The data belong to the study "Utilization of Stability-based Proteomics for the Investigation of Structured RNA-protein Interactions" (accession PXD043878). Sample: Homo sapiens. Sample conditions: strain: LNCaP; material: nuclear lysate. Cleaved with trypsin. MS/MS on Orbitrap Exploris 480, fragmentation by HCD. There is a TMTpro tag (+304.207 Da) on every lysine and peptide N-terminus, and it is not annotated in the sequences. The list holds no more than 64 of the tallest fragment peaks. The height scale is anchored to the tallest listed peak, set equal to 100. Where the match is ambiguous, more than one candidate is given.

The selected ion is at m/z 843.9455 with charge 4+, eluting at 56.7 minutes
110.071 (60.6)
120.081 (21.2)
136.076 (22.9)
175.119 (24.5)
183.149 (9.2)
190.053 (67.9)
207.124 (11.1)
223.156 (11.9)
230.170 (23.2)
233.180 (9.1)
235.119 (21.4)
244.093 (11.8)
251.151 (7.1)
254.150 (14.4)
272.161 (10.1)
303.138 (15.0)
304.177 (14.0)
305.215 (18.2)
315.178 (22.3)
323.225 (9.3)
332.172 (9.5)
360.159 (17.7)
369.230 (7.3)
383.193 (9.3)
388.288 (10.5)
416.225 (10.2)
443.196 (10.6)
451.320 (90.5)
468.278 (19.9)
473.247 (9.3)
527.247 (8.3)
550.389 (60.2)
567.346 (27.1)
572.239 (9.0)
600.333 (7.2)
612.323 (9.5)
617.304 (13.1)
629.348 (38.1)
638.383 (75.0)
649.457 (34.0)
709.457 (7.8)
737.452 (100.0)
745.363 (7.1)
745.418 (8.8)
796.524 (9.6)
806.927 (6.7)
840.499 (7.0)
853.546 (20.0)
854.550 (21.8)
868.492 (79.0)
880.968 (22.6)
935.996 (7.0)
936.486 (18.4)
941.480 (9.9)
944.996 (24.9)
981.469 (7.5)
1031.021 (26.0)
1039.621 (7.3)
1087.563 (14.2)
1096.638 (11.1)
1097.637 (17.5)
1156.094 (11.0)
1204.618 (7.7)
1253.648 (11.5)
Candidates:
* YVAVMPPHIGDQPLTGAYTVTLDGRGPSR (0.99)
Modifications: only the fixed ones | Intensity explained: 59% | Bonds covered: 14 of 28 | Observed mass: 3371.753 Da | Residues whose order the peaks leave open: G10-D11, P13-D23, G24-R25, G26-S28
Matched peaks: 175.119 -> y1, 416.225 -> y4, 629.348 -> y6, 315.178 -> y6^2+, 880.968 -> y17^2+, 944.996 -> y18^2+, 1031.021 -> y20^2+, 1087.563 -> y21^2+, 1156.094 -> y22^2+, 1204.618 -> y23^2+, 468.278 -> b1, 567.346 -> b2, 638.383 -> b3, 737.452 -> b4, 868.492 -> b5, 600.333 -> b8^2+, 806.927 -> b12^2+, 612.323 -> y6-17, 941.480 -> y9-17, 935.996 -> y18-18^2+, 936.486 -> y18-17^2+, 709.457 -> a4, 840.499 -> a5, 207.124 -> int(PH-28), 223.156 -> int(HI-28), 235.119 -> int(PH), 244.093 -> int(DQ), 251.151 -> int(HI), 254.150 -> int(LTG-18), 272.161 -> int(LTG), 332.172 -> int(PPH), 617.304 -> int(PPHIGD), 110.071 -> imm H, 136.076 -> imm Y, 305.215 -> whole tag